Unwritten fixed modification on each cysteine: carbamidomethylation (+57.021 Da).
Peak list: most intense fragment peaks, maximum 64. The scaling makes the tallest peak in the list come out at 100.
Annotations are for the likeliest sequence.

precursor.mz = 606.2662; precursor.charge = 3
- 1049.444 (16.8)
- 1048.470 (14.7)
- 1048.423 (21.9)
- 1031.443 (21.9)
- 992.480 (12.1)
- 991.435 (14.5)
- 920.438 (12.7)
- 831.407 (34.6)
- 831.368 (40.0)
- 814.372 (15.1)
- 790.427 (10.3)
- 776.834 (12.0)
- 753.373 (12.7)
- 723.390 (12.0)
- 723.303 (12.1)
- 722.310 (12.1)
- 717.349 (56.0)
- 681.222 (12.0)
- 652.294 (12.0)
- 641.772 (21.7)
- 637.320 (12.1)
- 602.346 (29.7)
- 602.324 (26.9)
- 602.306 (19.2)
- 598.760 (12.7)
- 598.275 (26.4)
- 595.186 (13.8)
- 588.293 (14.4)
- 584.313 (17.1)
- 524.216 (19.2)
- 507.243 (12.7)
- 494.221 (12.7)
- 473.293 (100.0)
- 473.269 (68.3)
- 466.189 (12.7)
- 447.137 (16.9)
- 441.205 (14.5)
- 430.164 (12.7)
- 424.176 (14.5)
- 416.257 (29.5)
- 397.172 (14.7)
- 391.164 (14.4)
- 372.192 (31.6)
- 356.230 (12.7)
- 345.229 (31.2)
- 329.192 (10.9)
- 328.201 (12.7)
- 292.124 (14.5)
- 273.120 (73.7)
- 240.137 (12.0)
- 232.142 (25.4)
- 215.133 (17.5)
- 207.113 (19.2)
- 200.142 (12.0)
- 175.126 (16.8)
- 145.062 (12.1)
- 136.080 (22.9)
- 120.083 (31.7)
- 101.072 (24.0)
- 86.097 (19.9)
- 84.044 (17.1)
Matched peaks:
232.142 → y2
345.229 → y3
416.257 → y4
473.293 → y5
602.324 → y6
717.349 → y7
831.407 → y8
991.435 → y9
1048.470 → y10
598.275 → y11 2+
641.772 → y12 2+
723.303 → y13 2+
145.062 → b2
273.120 → b3
372.192 → b4
328.201 → y3-NH3
584.313 → y6-H2O
814.372 → y8-NH3
1031.443 → y10-NH3
84.044 → immonium E-H2O
86.097 → immonium L/I
101.072 → immonium Q
120.083 → immonium F
ID: SGQVYSFGCNDEGALGR (confidence 99%)
PTMs: only the fixed ones
Share of listed intensity explained: 51%
Bond coverage: 14 of 16
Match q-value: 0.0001
Protein match: Regulator of chromosome condensation (RCC1, P18754)
Residues: 85-101
Species: Homo sapiens
Neutral mass: 1815.777 Da

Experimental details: organism=Homo sapiens. One-shot shotgun proteome profiling of a human induced pluripotent stem cell line without prefractionation, using a long monolithic silica C18 capillary column and a long gradient. Measurements were made in triplicate to build a customised protein database. Tryptic digest of 4 µg cell lysate injected directly onto a 2 m, 100 µm i.d. monolithic silica C18 capillary column; 8 h gradient at 500 nL/min; TripleTOF 5600. The sample: strain: 201B7 induced pluripotent stem cell line (passage 32); material: cell lysate tryptic digest. Peptides were produced with trypsin as the protease. The data come from TripleTOF 5600.